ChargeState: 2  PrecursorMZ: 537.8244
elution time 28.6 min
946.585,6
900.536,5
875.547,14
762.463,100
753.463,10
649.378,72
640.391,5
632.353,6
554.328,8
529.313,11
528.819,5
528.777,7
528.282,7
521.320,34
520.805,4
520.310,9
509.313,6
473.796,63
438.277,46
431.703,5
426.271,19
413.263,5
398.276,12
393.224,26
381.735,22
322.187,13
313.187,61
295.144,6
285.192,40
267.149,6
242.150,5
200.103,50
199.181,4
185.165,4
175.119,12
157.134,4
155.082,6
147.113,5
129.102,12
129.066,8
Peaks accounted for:
129.066 b2
175.119 y1
200.103 b3
242.150 int IQ
285.192 a4
313.187 b4
322.187 y2
381.735 y6²⁺
393.224 y3
398.276 a5
426.271 b5
438.277 y7²⁺
473.796 y8²⁺
509.313 y9²⁺
521.320 y4
528.819 parent-H2O²⁺
529.313 parent-NH3²⁺
554.328 b6
632.353 y5-NH3
649.378 y5
753.463 b8
762.463 y6
875.547 y7
900.536 b9
946.585 y8
Likeliest peptide: GAAIIQKAFR - 99%
Formula: C49H83N15O12
Calculated monoisotopic mass: 1073.6346 Da
Precursor mass error: -0.3 ppm
Order not shown by the fragments: none

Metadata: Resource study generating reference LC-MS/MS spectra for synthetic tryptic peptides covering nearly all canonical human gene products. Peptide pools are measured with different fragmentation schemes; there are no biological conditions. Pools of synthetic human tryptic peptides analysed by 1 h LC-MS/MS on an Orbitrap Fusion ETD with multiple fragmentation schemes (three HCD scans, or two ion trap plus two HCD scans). Experimental condition: run type: standard. Which fragmentation method? HCD. Origin: chemical peptide synthesis.